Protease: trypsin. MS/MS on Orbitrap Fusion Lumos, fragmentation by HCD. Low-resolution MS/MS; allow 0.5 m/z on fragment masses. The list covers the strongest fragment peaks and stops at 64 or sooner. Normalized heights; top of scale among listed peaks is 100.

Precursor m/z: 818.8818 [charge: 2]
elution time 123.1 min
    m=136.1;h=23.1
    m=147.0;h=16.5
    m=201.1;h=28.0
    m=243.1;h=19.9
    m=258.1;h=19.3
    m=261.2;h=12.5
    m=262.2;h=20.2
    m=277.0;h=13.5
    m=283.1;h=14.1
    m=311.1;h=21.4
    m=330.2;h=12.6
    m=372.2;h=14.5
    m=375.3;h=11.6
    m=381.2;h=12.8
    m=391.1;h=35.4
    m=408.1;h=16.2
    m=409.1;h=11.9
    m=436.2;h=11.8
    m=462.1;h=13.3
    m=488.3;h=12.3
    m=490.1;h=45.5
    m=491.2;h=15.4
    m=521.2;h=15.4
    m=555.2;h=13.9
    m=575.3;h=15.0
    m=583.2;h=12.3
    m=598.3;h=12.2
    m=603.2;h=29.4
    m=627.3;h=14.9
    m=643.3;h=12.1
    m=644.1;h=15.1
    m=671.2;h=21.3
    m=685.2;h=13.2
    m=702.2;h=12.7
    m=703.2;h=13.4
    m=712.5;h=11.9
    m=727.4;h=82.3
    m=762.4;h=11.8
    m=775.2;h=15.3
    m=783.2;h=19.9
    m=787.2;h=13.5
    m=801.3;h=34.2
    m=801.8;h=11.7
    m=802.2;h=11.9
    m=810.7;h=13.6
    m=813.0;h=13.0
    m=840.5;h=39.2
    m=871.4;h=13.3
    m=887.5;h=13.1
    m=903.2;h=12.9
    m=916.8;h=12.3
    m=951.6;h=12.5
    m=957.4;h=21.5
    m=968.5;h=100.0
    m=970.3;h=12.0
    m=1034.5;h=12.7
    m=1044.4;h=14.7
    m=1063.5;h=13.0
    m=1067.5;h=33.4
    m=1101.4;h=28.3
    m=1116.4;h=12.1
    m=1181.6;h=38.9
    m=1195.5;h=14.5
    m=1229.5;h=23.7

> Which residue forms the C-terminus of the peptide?
Leucine or isoleucine [L/I].

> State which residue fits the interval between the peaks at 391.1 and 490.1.
Taking the difference yields 99.0, in agreement with valine (V), residue mass 99.1.

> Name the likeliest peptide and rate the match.
M[+15.9949]NEVIVGNDQLM[+15.9949]EI (0.99)

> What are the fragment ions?
y2-H2O+ (243.1), y2+ (261.2), b2+ (262.2), b3+ (391.1), y3+ (408.1), a4+ (462.1), b4+ (490.1), b4+ M+1 (491.2), y4+ (521.2), a5+ (575.3), b5+ (603.2), b6-NH3+ (685.2), b6+ (702.2), b9-H2O+ (970.3), y9+ (1034.5), b10+ (1116.4), b11+ (1229.5)

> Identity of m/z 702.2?
m/z 702.2 represents b6+, namely the first 6 residues (MNEVIV), charge 1+.